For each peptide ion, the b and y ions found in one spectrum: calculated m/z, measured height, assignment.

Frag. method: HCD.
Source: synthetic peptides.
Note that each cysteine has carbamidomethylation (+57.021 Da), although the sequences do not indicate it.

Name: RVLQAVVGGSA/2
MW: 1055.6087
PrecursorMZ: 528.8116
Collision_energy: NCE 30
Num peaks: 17
177.087 380 y2
234.108 70 y3
284.682 70 b5²⁺
291.130 150 y4
334.216 300 b6²⁺
369.261 70 b3
383.750 260 b7²⁺
390.198 190 y5
412.261 210 b8²⁺
440.772 120 b9²⁺
497.319 180 b4
568.357 260 b5
667.425 999 b6
766.493 859 b7
823.515 280 b8
880.536 410 b9
967.568 60 b10

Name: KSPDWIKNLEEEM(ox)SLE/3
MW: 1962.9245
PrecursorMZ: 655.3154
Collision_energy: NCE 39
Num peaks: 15
148.060 999 y1
157.097 45 b3²⁺
216.134 213 b2
261.145 202 y2
428.214 135 b4
485.261 123 b8²⁺
541.803 45 b9²⁺
606.325 56 b10²⁺
614.293 180 b5
670.846 90 b11²⁺
727.377 236 b6
735.367 67 b12²⁺
826.380 22 y13²⁺
855.472 67 b7
1082.599 22 b9

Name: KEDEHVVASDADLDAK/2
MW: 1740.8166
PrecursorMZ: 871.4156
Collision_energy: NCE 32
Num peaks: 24
147.113 362 y1
218.150 964 y2
333.177 500 y3
373.172 276 b3
446.261 396 y4
502.214 258 b4
555.757 258 b10²⁺
632.325 362 y6
639.273 568 b5
648.789 310 b12²⁺
705.331 172 b13²⁺
738.342 999 b6
762.844 258 b14²⁺
798.363 207 b15²⁺
834.384 224 y8
837.410 672 b7
905.421 568 y9
908.447 241 b8
1004.490 740 y10
1103.558 482 y11
1110.506 190 b10
1240.617 224 y12
1296.570 379 b12
1524.681 310 b14

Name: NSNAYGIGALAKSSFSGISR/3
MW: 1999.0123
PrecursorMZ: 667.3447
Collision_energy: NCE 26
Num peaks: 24
175.119 20 y1
202.082 230 b2
316.125 90 b3
387.162 140 b4
484.762 30 y9²⁺
519.289 10 y5
520.280 40 y10²⁺
576.822 40 y11²⁺
612.341 40 y12²⁺
640.852 360 y13²⁺
666.357 40 y6
667.839 90 b14²⁺
697.394 90 y14²⁺
725.904 919 y15²⁺
753.389 50 y7
807.436 999 y16²⁺
840.421 150 y8
842.954 629 y17²⁺
899.976 629 y18²⁺
943.492 100 y19²⁺
968.516 60 y9
1039.553 70 y10
1152.637 20 y11
1280.696 40 y13

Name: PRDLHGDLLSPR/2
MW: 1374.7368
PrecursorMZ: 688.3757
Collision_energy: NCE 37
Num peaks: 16
175.119 999 y1
254.161 280 b2
272.172 400 y2
369.188 230 b3
396.193 380 b7²⁺
447.743 100 y8²⁺
452.735 110 b8²⁺
585.372 809 y5
619.331 80 b5
757.420 370 y7
791.379 629 b7
894.479 280 y8
1007.563 120 y9
1017.548 100 b9
1104.580 90 b10
1122.590 230 y10

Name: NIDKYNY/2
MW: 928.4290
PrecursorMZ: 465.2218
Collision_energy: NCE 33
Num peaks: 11
182.081 918 y1
228.134 270 b2
296.124 270 y2
343.161 81 b3
408.200 81 y6²⁺
459.187 243 y3
587.282 243 y4
634.320 162 b5
702.309 999 y5
748.362 54 b6
815.393 135 y6